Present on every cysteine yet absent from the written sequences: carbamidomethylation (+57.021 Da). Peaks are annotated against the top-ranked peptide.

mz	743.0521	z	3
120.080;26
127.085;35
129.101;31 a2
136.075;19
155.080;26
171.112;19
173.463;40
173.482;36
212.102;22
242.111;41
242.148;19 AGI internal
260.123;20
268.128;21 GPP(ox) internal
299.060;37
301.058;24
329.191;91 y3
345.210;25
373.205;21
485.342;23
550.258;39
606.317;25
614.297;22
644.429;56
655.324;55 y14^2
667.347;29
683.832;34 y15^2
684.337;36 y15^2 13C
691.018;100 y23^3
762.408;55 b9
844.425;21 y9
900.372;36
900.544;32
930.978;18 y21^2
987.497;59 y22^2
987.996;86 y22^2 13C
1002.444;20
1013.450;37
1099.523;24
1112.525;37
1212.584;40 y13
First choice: VGPP(ox)GPAGIVGPP(ox)GPTGASGKDGPR - 35%
Observed mass: 2226.134 Da

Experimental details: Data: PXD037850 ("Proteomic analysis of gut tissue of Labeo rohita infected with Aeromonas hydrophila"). Origin (species): Labeo rohita. Sample conditions: material: intestine tissue; treatment: vehicle (PBS injection); time: 48 hours post infection. Protein cleavage by trypsin. Spectra were acquired by HCD fragmentation; the instrument was Orbitrap Fusion.